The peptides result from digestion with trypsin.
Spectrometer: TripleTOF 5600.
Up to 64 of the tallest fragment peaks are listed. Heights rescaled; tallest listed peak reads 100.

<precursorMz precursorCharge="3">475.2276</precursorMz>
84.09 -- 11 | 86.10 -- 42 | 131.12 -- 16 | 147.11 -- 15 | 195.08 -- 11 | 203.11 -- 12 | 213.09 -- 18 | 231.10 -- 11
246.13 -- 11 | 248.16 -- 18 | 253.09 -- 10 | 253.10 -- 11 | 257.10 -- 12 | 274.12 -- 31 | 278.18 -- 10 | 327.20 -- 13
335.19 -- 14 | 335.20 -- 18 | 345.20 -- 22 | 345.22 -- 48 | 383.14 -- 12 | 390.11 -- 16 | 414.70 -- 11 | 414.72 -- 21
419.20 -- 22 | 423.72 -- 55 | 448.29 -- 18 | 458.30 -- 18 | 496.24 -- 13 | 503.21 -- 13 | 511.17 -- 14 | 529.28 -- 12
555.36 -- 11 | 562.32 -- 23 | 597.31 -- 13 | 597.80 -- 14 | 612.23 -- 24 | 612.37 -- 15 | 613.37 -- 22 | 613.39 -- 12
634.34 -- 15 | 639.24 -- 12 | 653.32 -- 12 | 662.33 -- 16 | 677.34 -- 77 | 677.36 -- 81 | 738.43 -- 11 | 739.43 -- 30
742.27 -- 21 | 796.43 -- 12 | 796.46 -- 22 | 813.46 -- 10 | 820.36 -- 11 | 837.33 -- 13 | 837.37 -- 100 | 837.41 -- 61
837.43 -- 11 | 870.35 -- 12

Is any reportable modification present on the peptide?
Modifications to report: none.

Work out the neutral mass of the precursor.
The expression (m/z − 1.00728) × 3 evaluates to 1422.661 Da.

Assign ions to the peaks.
* 147.11 = y1 +K
* 248.16 = y2 +T
* 345.22 = y3 +P
* 458.30 = y4 +L
* 555.36 = y5 +P
* 278.18 = y5++
* 612.37 = y6 +G
* 597.31 = y11++
* 231.10 = b2 +TE
* 612.23 = b5 +DHE
* 653.32 = y12-NH3++
* 213.09 = b2-H2O
* 203.11 = a2
* 86.10 = imm. L/I

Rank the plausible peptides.
TEDHEEAGPLPTK
Match confidence: firm, 99%

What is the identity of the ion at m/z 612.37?
m/z 612.37 is assigned as y6, that is, the last 6 residues (GPLPTK), charge 1+.